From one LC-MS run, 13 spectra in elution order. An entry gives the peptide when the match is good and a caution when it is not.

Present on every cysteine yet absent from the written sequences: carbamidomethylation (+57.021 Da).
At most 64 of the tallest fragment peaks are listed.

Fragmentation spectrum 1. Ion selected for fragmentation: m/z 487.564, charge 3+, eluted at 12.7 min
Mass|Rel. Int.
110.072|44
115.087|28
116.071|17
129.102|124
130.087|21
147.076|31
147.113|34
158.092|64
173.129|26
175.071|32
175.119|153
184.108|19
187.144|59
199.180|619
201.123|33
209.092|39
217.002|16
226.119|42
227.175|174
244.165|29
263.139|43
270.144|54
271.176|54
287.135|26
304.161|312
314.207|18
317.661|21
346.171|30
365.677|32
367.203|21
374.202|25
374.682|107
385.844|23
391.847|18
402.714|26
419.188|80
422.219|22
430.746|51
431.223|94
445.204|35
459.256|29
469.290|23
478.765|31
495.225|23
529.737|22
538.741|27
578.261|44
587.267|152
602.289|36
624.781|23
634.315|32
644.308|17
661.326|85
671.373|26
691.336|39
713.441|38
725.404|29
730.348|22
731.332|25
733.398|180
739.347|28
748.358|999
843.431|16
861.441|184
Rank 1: SSLPSSYHSSSGHK (probable)
Identified fragments:
110.072 H immonium
129.102 y1-H2O
130.087 y1-NH3
147.076 a2
147.113 y1
175.071 b2
270.144 b3-H2O
391.847 y11³⁺
495.225 y9²⁺
529.737 y10-H2O²⁺
538.741 y10²⁺
578.261 y11-H2O²⁺
587.267 y11²⁺
602.289 y6
739.347 y7

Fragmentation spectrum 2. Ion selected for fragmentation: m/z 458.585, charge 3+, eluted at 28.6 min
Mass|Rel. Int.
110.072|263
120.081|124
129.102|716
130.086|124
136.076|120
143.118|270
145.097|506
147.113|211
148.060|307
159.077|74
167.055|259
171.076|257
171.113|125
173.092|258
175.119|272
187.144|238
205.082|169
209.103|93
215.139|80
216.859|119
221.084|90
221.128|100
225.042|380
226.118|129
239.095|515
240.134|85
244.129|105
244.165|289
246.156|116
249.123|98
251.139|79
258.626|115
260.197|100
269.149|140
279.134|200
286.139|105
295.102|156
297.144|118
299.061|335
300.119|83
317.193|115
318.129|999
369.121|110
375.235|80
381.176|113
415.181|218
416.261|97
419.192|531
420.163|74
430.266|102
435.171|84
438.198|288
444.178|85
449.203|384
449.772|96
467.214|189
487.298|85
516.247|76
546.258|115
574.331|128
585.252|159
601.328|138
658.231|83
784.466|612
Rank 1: TASSDKPLSAVAAR (secure)
Identified fragments:
145.097 a2
173.092 b2
175.119 y1
246.156 y2
317.193 y3
416.261 y4
487.298 y5
574.331 y6
601.328 y12²⁺
784.466 y8

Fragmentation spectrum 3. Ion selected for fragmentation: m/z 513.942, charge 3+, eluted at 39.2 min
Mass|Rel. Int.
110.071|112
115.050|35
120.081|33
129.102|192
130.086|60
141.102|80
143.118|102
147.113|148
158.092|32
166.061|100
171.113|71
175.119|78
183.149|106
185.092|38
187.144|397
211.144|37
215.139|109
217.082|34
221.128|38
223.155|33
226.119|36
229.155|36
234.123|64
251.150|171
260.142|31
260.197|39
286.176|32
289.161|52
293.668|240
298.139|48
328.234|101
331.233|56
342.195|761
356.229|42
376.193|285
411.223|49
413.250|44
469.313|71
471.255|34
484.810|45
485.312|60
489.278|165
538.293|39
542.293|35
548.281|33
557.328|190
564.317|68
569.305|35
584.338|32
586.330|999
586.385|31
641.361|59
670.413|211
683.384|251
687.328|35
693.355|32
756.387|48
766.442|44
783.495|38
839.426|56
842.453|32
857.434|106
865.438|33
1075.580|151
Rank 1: LGK(gg)EVDTPPISGGR (secure)
Identified fragments:
115.050 int(GG)
143.118 a2
158.092 y1-NH3
171.113 b2
175.119 y1
183.149 int(PI-CO)
211.144 int(PI)
217.082 int(DT)
289.161 y3
293.668 y6²⁺
342.195 y7²⁺
376.193 y4
413.250 b3
471.255 int(K(gg)EV)
489.278 y5
542.293 b4
569.305 y6-NH3
586.330 y6
641.361 b5
683.384 y7
756.387 b6
839.426 b7-H2O
857.434 b7
Probably mixed in: TIIHPLATESAMKK (3+, m/z 513.96): y1 147.113, b2 215.139, y5 564.317, y6 693.355, y8 865.438, y10 1075.580

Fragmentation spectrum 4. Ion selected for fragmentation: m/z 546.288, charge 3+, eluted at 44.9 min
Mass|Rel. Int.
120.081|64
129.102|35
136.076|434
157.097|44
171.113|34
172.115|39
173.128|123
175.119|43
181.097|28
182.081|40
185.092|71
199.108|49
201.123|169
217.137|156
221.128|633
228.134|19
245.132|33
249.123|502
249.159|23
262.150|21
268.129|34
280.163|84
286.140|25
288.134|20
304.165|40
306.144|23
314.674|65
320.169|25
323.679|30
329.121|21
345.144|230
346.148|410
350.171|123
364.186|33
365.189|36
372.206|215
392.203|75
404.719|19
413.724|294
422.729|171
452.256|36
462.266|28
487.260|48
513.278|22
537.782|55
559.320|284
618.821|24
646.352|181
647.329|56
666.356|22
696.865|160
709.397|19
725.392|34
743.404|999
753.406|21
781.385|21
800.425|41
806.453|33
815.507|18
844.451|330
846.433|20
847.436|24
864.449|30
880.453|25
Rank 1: MIVGNK(gg)VDKEFSR (probable)
Identified fragments:
120.081 F immonium
175.119 y1
217.137 a2
245.132 b2
262.150 y2
618.821 y9²⁺
647.329 y10²⁺
666.356 y5
696.865 y11²⁺
753.406 y12²⁺
781.385 y6
880.453 y7
Probably mixed in: TFTPSPSLSR (2+, m/z 546.79): b2 249.123, b3 350.171, y4 462.266, y5 559.320, y6 646.352, y7 743.404, y8 844.451

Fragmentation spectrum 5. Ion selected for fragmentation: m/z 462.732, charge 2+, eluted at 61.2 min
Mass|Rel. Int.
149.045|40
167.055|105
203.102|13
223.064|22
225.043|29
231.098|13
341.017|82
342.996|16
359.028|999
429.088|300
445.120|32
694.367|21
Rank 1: TEYGLWR (uncertain)
Identified fragments:
203.102 a2
231.098 b2
694.367 y5

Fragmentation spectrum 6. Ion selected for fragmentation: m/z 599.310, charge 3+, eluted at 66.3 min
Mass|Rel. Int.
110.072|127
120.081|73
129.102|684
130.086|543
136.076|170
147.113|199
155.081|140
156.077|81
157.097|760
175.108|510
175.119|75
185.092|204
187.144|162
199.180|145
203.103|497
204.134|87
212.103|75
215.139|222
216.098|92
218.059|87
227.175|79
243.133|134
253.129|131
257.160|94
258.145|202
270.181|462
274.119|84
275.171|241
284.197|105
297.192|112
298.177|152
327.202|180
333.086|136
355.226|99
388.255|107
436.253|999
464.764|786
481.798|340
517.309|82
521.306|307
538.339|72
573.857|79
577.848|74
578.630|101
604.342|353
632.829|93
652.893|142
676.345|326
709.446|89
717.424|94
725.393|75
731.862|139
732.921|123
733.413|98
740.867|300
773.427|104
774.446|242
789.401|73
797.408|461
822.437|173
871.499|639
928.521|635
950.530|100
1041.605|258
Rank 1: TTLESGEQKAEAYLQK (secure)
Identified fragments:
129.102 y1-H2O
130.086 y1-NH3
136.076 Y immonium
147.113 y1
175.108 a2
185.092 b2-H2O
203.103 b2
257.160 y2-H2O
258.145 y2-NH3
275.171 y2
298.177 b3-H2O
388.255 y3
632.829 y11²⁺
676.345 y12²⁺
731.862 y13-H2O²⁺
740.867 y13²⁺
797.408 y14²⁺
822.437 y7
950.530 y8

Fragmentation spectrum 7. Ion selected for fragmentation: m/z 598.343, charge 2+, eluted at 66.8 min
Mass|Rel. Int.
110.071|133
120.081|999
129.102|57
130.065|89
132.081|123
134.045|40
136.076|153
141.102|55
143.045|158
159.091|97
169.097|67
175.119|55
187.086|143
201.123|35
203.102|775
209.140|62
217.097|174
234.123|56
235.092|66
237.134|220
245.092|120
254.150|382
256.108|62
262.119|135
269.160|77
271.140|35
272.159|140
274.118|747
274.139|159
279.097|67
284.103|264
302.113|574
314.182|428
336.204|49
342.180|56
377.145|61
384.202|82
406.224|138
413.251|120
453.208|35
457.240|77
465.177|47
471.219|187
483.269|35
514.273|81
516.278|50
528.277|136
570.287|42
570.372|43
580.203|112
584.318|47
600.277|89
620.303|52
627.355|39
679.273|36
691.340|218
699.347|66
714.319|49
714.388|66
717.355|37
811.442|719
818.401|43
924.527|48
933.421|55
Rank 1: GTILPSLGANPR (secure)
Identified fragments:
175.119 y1
254.150 b3-H2O
272.159 b3
314.182 y6²⁺
406.224 y8²⁺
514.273 y5
627.355 y6
714.388 y7
811.442 y8

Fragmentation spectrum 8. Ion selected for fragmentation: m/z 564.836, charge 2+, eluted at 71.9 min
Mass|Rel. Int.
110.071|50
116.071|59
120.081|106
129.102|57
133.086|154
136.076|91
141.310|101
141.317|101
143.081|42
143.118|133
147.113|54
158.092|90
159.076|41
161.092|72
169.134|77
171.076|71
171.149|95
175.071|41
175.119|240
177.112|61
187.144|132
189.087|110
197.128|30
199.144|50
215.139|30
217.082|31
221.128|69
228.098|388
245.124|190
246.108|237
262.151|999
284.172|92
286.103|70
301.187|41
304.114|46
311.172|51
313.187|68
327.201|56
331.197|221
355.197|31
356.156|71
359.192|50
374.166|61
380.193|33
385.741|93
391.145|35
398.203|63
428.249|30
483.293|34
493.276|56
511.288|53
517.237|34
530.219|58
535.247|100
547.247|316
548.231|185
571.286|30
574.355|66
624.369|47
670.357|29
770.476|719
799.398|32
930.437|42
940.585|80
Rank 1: STGIPVNSLLK (secure)
Identified fragments:
129.102 y1-H2O
147.113 y1
161.092 a2
171.076 b2-H2O
189.087 b2
228.098 b3-H2O
246.108 b3
311.172 int(PVN)
331.197 a4
359.192 b4
385.741 y7²⁺
398.203 int(PVNS)
428.249 int(NSLL)
511.288 int(PVNSL)
574.355 y5
624.369 int(PVNSLL)
770.476 y7
940.585 y9
Probably mixed in: VVMEVYNFK (2+, m/z 564.79): b2 199.144, y4 571.286, y5 670.357, y6 799.398, y7 930.437

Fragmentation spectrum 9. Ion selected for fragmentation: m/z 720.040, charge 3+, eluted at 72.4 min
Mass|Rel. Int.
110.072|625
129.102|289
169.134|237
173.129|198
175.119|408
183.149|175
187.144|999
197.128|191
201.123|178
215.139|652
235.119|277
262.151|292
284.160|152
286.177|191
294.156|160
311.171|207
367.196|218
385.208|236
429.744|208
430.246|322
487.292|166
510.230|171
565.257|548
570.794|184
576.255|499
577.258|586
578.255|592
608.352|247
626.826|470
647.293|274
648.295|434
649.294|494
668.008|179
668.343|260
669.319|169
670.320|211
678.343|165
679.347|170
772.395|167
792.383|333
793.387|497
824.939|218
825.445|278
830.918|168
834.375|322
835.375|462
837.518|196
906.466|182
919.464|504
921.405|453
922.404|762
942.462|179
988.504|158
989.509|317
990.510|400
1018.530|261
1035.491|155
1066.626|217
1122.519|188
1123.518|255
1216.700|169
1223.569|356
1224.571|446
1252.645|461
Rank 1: VGHDTPLSVPHVFNTAPVDR (probable)
Identified fragments:
110.072 H immonium
129.102 a2
175.119 y1
284.160 int(SVP)
294.156 b3
510.230 b5
570.794 b11²⁺
626.826 y11²⁺
668.008 y18³⁺
668.343 y18³⁺ 13C
772.395 y7
824.939 y15²⁺
825.445 y15²⁺ 13C
906.466 b9
919.464 y8
1018.530 y9
1252.645 y11

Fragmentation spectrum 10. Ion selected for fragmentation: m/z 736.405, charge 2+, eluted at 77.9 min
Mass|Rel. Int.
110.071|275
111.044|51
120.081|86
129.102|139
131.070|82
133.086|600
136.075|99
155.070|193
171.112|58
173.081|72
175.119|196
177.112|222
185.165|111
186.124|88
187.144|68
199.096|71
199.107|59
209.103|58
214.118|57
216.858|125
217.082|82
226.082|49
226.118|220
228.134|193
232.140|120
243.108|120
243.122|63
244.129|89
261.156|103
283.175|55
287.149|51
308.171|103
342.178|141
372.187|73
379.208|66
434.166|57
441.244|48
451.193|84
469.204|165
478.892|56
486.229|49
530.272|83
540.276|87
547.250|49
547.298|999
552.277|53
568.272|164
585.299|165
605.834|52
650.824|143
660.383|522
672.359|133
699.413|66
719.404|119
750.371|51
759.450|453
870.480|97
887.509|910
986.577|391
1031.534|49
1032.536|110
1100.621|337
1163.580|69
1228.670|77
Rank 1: GSVQNVQVLPAFGR (secure)
Identified fragments:
120.081 F immonium
175.119 y1
186.124 int(NV-CO)
214.118 int(NV)
226.118 b3-H2O
228.134 int(VQ)
232.140 y2
243.108 int(QN)
244.129 b3
342.178 int(VQN)
372.187 b4
379.208 y3
441.244 int(VQNV)
469.204 b5-NH3
486.229 b5
530.272 y5-NH3
547.298 y5
568.272 b6-NH3
585.299 b6
660.383 y6
759.450 y7
870.480 y8-NH3
887.509 y8
986.577 y9
1100.621 y10
1228.670 y11

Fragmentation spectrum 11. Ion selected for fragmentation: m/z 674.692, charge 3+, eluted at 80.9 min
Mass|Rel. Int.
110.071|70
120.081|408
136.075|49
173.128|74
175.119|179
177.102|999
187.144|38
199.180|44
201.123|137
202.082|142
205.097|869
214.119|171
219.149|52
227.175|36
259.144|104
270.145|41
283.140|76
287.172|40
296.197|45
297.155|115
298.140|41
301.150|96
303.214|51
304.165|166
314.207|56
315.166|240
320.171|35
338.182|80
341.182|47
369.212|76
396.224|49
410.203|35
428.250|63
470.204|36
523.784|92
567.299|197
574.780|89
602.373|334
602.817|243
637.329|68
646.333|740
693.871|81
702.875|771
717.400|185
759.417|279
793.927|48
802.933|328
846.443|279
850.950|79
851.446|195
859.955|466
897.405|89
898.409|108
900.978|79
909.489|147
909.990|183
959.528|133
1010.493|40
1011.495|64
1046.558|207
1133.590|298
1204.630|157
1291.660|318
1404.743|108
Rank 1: GFVNSLLSASSLEDGK(gg)KR (probable)
Identified fragments:
120.081 F immonium
173.128 int(SL-CO)
175.119 y1
177.102 a2
199.180 int(LL-CO)
201.123 int(SL)
202.082 int(NS)
205.097 b2
214.119 int(VN)
227.175 int(LL)
283.140 int(VNS-H2O)
296.197 int(SLL-H2O)
297.155 int(NSL-H2O)
301.150 int(VNS)
303.214 y2
304.165 b3
314.207 int(SLL)
315.166 int(NSL)
428.250 int(NSLL)
523.784 y8²⁺
567.299 y9²⁺
602.373 y4
602.817 y10²⁺
637.329 y11-H2O²⁺
646.333 y11²⁺
693.871 y12-H2O²⁺
702.875 y12²⁺
717.400 y5
759.417 y13²⁺
793.927 y14-H2O²⁺
802.933 y14²⁺
846.443 y6
850.950 y15-H2O²⁺
851.446 y15-NH3²⁺
859.955 y15²⁺
900.978 y16-NH3²⁺
909.489 y16²⁺
909.990 y16²⁺ 13C
959.528 y7
1046.558 y8
1133.590 y9
1204.630 y10
1291.660 y11
1404.743 y12

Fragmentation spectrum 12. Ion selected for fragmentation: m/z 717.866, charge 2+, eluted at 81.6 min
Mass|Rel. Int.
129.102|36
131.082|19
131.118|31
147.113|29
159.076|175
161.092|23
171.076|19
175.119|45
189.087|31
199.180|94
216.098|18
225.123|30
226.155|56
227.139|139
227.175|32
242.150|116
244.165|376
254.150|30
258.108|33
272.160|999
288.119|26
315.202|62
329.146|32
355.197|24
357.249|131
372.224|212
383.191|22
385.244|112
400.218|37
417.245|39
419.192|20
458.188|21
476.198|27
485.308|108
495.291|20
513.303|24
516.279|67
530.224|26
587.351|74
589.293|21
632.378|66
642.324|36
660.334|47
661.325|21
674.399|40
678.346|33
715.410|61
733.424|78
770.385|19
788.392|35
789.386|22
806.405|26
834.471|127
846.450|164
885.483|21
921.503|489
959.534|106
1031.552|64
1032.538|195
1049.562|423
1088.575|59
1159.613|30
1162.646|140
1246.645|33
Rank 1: TSSAEIMQGIIER (secure)
Identified fragments:
161.092 a2
171.076 b2-H2O
175.119 y1
189.087 b2
258.108 b3-H2O
329.146 b4-H2O
400.218 y3-NH3
417.245 y3
458.188 b5-H2O
476.198 b5
513.303 y4-NH3
587.351 y5
715.410 y6
846.450 y7
959.534 y8
1088.575 y9
1159.613 y10
1246.645 y11
Probably mixed in: TGLIQSTTFLGAPK (2+, m/z 717.40): y1 147.113, b2 159.076, y2 244.165, b3 272.160, y3 315.202, y4 372.224, b4 385.244, y5 485.308, y6 632.378, y7 733.424, y8 834.471, y9 921.503, y10 1049.562, y11 1162.646

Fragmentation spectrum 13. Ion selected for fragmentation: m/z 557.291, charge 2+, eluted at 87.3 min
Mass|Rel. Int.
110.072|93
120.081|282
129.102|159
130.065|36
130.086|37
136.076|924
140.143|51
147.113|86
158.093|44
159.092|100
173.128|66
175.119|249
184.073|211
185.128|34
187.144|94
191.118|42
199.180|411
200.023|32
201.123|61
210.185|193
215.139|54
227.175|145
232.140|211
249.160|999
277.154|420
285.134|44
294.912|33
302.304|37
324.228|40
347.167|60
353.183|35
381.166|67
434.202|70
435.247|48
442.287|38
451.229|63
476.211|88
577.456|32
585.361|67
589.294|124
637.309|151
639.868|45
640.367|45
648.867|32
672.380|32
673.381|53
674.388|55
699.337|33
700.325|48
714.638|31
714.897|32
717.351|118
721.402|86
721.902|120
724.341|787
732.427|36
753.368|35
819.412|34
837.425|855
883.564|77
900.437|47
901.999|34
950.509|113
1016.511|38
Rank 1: YLISWFER (secure)
Identified fragments:
120.081 F immonium
136.076 Y immonium
158.093 y1-NH3
159.092 W immonium
173.128 int(IS-CO)
175.119 y1
199.180 int(LI-CO)
201.123 int(IS)
227.175 int(LI)
249.160 a2
277.154 b2
434.202 y3-NH3
451.229 y3
637.309 y4
724.341 y5
819.412 y6-H2O
837.425 y6
950.509 y7

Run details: In terms of species, the sample is from Phaffia rhodozyma. The sample: strain: CBS 6938; genotype: wild type; material: cells; time: 12 h culture; extract: K-ε-GG ubiquitin remnant peptide enrichment. The protein sample was treated with trypsin for digestion. MS instrument: Q Exactive HF-X | fragmentation: HCD.